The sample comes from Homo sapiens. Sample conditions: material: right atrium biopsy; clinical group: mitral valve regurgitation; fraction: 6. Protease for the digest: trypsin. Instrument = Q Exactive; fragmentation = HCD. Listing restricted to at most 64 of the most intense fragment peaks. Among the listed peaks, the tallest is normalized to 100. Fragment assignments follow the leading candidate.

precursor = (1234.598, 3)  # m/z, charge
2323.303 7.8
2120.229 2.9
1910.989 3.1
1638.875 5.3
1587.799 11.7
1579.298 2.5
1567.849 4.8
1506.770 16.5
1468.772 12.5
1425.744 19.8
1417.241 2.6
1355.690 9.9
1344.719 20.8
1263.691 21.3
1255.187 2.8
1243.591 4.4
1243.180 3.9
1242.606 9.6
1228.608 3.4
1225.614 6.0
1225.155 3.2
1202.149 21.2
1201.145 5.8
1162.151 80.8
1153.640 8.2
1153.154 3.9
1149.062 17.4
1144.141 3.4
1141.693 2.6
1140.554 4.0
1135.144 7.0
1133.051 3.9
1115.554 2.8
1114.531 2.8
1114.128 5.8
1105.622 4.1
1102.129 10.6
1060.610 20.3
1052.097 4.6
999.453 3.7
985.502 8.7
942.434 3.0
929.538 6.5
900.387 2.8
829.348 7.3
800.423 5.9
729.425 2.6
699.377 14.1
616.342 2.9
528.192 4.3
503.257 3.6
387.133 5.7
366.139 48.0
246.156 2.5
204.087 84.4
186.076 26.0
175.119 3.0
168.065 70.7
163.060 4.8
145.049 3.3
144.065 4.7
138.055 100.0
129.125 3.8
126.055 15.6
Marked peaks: 616.342 y5 | 729.425 y6 | 929.538 y8 | 1141.693 y10 | 138.055 ox HexNAc fragment | 144.065 ox HexNAc fragment | 168.065 ox HexNAc-2H2O | 186.076 ox HexNAc-H2O | 204.087 ox HexNAc | 366.139 ox HexHexNAc | 528.192 ox Hex2HexNAc | 1060.610 Y0^2 | 1162.151 Y1^2 | 1263.691 Y2^2 | 1344.719 Y3^2 | 1425.744 Y4^2 | 1506.770 Y5^2 | 2120.229 Y0 | 2323.303 Y1
Putative peptide: ISKIN[+1581.5551]NTHALVSLLQNLNK, probability 90%
PTMs: an N-glycan of composition HexNAc3Hex6 on N5
Elemental formula: C153H261N31O73
Explained intensity: 66%
Organism: Homo sapiens
Neutral mass: 3700.772 Da